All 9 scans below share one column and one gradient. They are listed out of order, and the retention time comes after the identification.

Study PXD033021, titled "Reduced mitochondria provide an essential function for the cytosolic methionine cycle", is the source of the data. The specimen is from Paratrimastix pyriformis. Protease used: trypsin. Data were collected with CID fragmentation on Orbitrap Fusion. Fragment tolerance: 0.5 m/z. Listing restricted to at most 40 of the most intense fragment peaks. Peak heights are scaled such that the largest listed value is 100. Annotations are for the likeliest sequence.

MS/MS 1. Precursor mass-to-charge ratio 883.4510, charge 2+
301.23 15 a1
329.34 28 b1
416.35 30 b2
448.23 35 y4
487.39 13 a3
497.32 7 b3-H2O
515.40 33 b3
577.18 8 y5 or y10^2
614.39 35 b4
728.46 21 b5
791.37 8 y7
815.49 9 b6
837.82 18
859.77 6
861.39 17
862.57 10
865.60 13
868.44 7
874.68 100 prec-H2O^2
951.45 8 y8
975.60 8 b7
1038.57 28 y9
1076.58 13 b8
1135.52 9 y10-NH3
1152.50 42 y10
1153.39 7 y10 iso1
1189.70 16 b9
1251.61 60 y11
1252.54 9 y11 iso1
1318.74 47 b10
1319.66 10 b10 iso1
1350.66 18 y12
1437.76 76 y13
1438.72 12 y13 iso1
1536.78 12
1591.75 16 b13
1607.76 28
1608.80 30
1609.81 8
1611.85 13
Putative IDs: {"(+229.16)-VSVVNSC(+57.02)TLESGER": "99%"}
Recorded at 78.9 min

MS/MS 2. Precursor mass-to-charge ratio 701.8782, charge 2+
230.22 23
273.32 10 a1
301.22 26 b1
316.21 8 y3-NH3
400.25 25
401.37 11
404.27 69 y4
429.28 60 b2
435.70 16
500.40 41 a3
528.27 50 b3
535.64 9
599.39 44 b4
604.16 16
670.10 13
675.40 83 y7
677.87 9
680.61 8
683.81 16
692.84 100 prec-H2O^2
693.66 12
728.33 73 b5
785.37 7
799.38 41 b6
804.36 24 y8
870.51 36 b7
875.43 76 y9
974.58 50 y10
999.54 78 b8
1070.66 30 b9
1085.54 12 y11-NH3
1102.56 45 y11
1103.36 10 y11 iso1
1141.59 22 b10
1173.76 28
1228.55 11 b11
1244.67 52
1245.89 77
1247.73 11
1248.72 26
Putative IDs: {"(+229.16)-AQVAEAAEAASR": "99%"}
Recorded at 62.5 min

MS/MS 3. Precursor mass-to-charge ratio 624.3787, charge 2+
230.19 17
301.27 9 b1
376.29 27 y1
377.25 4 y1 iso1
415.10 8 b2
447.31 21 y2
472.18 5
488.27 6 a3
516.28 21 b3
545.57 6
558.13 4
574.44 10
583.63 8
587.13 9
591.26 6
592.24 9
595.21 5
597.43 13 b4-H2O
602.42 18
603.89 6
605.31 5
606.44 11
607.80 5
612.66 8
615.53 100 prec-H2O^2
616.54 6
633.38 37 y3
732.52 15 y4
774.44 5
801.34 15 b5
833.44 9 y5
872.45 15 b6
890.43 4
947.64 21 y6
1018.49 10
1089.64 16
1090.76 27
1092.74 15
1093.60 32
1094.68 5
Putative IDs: {"(+229.16)-ANTVWAK(+229.16)": "99%"}
Recorded at 75.8 min

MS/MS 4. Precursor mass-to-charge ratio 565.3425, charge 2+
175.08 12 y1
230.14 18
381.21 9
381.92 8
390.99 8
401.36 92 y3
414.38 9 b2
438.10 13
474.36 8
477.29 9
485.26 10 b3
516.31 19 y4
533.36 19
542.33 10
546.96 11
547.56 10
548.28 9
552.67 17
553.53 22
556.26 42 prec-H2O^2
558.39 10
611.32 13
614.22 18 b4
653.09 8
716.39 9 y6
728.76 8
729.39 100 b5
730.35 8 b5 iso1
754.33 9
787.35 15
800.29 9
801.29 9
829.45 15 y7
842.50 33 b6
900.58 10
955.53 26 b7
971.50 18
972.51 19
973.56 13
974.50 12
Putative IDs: {"(+229.16)-ALAEDILR": "99%"}
Recorded at 96.2 min

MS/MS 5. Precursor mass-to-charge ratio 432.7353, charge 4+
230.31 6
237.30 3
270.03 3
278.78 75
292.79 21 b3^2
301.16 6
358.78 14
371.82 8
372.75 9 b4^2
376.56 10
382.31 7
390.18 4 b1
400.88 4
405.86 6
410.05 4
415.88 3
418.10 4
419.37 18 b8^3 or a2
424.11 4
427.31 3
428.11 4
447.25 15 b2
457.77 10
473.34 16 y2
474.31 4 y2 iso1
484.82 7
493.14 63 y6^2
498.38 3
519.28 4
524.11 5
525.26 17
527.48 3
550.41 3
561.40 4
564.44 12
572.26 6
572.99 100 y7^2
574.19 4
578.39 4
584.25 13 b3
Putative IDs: {"(+229.16)-C(+57.02)GHC(+57.02)NQLRPK(+229.16)": "99%"}
Recorded at 35.1 min

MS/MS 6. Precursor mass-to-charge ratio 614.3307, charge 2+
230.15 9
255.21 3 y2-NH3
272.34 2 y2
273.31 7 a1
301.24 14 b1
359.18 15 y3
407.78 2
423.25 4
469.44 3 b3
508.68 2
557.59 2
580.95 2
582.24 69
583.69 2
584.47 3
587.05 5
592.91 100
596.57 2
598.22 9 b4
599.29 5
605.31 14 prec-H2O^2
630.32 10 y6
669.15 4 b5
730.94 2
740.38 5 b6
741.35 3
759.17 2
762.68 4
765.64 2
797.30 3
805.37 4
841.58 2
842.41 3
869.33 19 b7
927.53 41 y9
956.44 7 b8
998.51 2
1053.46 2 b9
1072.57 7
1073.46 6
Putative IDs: {"(+229.16)-APAEAAESPR": "99%"}
Recorded at 43.3 min

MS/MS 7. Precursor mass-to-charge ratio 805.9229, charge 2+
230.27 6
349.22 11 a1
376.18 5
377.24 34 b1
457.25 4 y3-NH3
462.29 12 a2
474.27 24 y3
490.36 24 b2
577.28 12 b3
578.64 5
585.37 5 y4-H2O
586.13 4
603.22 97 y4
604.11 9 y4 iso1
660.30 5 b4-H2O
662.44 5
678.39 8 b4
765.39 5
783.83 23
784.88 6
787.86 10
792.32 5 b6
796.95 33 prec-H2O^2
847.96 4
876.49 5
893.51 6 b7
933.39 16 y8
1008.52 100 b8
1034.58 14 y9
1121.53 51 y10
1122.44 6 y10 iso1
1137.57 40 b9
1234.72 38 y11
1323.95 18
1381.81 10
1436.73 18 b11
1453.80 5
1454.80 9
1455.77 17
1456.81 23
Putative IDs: {"(+229.16)-FISTGGTDEWIR": "99%"}
Recorded at 112.9 min

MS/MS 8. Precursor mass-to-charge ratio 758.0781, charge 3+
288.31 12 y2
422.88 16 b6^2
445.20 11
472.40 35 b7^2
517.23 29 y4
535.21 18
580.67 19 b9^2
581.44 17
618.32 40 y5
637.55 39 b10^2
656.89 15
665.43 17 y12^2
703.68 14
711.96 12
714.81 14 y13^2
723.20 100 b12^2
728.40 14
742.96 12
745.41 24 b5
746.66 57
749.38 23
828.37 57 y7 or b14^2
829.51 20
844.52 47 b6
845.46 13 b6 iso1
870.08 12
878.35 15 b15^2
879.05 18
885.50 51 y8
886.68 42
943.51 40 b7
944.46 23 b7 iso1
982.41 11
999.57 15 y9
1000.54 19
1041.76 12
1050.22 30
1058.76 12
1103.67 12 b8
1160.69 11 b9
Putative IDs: {"(+229.16)-EGDTIVVC(+57.02)GLNGPITTQIR": "99%"}
Recorded at 120.1 min

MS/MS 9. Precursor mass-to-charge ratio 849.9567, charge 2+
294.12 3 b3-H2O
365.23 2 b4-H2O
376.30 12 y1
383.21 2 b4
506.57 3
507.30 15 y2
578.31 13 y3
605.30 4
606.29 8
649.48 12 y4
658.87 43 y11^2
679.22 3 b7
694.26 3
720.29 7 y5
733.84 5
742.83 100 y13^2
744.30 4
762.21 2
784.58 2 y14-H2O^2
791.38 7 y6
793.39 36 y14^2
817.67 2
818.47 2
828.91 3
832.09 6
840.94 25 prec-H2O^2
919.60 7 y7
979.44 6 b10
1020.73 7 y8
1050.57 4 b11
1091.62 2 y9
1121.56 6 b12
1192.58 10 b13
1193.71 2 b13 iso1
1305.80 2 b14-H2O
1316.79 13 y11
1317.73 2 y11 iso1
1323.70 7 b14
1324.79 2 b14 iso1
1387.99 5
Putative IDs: {"(+42.01)-ATPAPQATQAAAAMK(+229.16)": "99%"}
Recorded at 94.2 min